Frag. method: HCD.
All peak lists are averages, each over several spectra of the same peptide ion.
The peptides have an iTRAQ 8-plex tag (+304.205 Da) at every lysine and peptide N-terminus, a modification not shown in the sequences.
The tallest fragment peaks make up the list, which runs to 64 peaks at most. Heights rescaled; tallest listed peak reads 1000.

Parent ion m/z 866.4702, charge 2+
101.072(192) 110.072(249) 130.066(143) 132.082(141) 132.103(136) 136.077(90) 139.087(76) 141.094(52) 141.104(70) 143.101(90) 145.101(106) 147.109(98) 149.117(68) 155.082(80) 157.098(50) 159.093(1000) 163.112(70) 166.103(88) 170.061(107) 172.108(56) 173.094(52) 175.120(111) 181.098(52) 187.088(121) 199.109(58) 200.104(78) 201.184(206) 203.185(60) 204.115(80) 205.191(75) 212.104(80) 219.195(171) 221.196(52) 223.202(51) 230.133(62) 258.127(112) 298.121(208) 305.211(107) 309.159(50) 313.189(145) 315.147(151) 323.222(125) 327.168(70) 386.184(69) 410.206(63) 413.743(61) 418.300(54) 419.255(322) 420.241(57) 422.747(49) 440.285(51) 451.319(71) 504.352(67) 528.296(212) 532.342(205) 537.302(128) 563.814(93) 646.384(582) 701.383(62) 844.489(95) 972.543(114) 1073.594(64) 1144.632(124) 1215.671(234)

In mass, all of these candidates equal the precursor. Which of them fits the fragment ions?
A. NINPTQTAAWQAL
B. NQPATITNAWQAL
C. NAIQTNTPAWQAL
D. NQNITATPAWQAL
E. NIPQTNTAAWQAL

Option: A; peptide: NINPTQTAAWQAL.

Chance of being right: 99%
Explained peaks:
132.103 y1
419.255 b1
532.342 b2
646.384 b3
844.489 b5
972.543 b6
1073.594 b7
1144.632 b8
1215.671 b9
313.189 y3-H2O
504.352 a2
309.159 PTQ-H2O internal
327.168 PTQ internal
386.184 AWQ internal
101.072 imm. Q
159.093 imm. W
305.211 intact tag